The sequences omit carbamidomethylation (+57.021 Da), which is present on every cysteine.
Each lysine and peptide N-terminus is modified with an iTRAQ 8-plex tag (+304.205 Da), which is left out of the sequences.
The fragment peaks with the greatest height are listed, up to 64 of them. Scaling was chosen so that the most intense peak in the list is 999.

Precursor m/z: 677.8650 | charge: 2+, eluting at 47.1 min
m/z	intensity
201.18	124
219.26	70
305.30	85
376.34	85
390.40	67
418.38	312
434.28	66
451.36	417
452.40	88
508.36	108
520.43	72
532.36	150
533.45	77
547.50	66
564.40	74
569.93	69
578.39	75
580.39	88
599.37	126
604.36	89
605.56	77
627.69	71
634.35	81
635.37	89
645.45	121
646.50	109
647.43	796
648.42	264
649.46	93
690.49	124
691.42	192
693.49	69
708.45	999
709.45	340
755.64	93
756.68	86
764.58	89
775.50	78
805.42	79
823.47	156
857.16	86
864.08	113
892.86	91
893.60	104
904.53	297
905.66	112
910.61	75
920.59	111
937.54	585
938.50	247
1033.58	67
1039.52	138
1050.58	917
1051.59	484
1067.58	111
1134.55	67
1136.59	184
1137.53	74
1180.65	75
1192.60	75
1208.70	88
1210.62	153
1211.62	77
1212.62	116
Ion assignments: [(390.40, "a1"), (418.38, "b1"), (434.28, "y3-NH3"), (451.36, "y3"), (452.40, "y3 isotope"), (532.36, "b2"), (580.39, "y4"), (647.43, "b3"), (648.42, "b3 isotope"), (690.49, "y5-H2O"), (691.42, "y5-NH3"), (708.45, "y5"), (709.45, "y5 isotope"), (775.50, "b4"), (805.42, "y6-H2O"), (823.47, "y6"), (904.53, "b5"), (905.66, "b5 isotope"), (937.54, "y7"), (938.50, "y7 isotope"), (1050.58, "b6-NH3"), (1051.59, "b6-NH3 isotope"), (1067.58, "b6"), (1180.65, "b7")]
Sequence: LNDQEYLR
ID confidence: confident
Mods: only the fixed ones
Molecular formula: C52[13C]7H95N16[15N]O19
Theoretical neutral mass: 1353.7195 Da
Mass error: -3.0 ppm
Share of listed intensity explained: 65%
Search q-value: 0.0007
Observed mass: 1353.715 Da

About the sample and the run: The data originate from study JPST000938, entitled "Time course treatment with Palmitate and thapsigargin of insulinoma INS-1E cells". The sample was obtained from Rattus rattus. Conditions of this sample: material: INS-1E insulinoma cells; strain: INS-1E. The peptides result from digestion with trypsin. Instrument: LTQ Orbitrap Velos, CID. Fragment m/z values are accurate only to about 0.5.